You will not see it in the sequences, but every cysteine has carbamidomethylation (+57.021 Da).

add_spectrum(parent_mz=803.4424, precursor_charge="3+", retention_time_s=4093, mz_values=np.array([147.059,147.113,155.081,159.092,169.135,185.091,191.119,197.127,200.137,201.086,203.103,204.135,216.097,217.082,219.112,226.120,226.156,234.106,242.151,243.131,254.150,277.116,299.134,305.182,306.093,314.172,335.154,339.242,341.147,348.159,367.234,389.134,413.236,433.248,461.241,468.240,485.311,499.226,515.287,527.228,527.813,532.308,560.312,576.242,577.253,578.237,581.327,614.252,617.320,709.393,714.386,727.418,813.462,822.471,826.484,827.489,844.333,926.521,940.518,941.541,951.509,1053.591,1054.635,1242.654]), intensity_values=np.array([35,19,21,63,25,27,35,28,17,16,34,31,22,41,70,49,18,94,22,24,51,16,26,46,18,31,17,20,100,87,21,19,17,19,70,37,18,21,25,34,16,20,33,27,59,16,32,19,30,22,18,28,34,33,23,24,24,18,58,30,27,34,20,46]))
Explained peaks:
147.113: y1
204.135: y2
305.182: y3
468.240: y4
485.311: b5
581.327: y5
709.393: y6
727.418: b7
822.471: y7
826.484: b8
827.489: b8 isotope
940.518: b9
951.509: y8
1053.591: b10
1242.654: y11
Putative peptide: KTAALQNVNILGSFELQLYTGK
How sure: near certain, 99%
Modifications: none | Chemical formula: C109H178N28O33 | Calculated monoisotopic mass: 2407.3111 Da | Matched intensity: 23% | Cleavages seen: 14 of 21 | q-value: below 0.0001 | Source protein: Protein-glutamine gamma-glutamyltransferase 4 (TGM4, P49221) | Position in protein: 497-518 | Protein's organism: Homo sapiens | Precursor neutral mass: 2407.305 Da | Residues the ladder does not order: K1-L5, Q6-N7, G12-F14

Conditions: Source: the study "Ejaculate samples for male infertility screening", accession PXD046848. Sample source (organism): Homo sapiens. Sample conditions: material: whole ejaculate; clinical group: healthy normozoospermic fertile. Digestion was done with trypsin. The experiment used Q Exactive HF as its mass spectrometer.